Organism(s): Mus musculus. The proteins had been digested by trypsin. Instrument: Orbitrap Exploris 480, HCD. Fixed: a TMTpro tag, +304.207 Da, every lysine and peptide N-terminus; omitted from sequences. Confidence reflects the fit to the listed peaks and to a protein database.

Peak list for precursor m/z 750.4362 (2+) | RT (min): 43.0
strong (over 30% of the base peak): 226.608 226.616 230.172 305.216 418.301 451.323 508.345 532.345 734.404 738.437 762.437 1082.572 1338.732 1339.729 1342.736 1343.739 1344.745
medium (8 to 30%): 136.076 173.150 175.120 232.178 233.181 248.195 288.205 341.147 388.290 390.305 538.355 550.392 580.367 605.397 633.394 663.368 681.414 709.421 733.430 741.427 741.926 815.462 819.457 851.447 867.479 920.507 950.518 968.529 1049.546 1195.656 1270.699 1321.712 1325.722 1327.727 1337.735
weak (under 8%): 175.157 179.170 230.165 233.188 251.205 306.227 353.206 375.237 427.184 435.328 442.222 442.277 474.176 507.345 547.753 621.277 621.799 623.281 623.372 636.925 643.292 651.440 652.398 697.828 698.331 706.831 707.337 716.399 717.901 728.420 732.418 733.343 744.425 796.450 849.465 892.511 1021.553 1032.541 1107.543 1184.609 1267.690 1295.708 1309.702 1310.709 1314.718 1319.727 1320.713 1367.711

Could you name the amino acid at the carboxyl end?
K, lysine.

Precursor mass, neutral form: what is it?
It comes to 1498.858 Da, via (m/z − 1.00728) × 2.

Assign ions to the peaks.
y1: 451.323
b1: 418.301
y4: 738.437
whole tag: 305.216
b4: 762.437
b2: 532.345
y7: 1082.572
a1: 390.305
b7: 1049.546
y2: 580.367
b6: 920.507
y6: 968.529
y5: 867.479
b3: 633.394
y3: 681.414
b5: 819.457
precursor-NH3++: 741.926
y6-H2O: 950.518
precursor-H2O++: 741.427
a3: 605.397
y5-H2O: 849.465
a6: 892.511
b4-H2O: 744.425
a7: 1021.553

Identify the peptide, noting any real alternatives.
LNTEGTEK - 0.99

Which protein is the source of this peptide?
Disintegrin and metalloproteinase domain-containing protein 23 (Adam23, Q9R1V7), residues 627 to 634.